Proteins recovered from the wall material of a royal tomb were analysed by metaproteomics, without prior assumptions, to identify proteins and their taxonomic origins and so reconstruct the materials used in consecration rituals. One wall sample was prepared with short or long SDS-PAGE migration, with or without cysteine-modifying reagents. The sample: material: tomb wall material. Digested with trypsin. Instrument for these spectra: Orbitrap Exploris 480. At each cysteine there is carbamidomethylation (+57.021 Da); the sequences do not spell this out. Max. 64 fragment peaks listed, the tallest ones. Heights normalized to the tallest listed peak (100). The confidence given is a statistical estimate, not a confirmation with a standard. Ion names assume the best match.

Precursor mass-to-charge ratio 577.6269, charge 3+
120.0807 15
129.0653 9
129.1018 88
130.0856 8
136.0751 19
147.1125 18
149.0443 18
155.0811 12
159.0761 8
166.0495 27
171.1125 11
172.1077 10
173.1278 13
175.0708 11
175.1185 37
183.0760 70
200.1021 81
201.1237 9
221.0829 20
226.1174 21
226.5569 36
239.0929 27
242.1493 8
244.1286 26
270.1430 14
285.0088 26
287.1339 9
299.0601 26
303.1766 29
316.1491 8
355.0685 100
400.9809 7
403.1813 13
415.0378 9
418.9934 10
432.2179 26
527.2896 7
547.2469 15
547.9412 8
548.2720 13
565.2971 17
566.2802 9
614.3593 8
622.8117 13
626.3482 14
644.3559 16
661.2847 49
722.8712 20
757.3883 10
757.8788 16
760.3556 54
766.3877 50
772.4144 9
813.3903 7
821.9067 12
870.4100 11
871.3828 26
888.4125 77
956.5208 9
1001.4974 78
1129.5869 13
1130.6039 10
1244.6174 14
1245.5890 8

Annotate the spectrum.
  175.12 y(1) +R
  303.18 y(2) +Q
  432.22 y(3) +E
  547.25 y(4) +D
  661.28 y(5) +N
  760.36 y(6) +V
  888.41 y(7) +Q
  1001.50 y(8) +L
  1129.59 y(9) +K
  565.30 y(9)++
  1244.62 y(10) +D
  622.81 y(10)++
  722.87 y(12)++ +SL
  766.39 y(13)++ +S
  200.10 b(2) +AQ
  287.13 b(3) +S
  870.41 y(7)-H2O
  871.38 y(7)-NH3
  757.88 y(13)-NH3++
  821.91 y(14)-NH3++
  183.08 b(2)-NH3
  172.11 a(2)
  173.13 internal-SL-CO
  175.07 internal-SS
  201.12 internal-SL
  242.15 internal-LQ
  244.13 internal-DK
  316.15 internal-SLD
  403.18 internal-SSLD

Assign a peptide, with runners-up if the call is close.
1. AQSSLDKLQVNDEQR | firm, 99%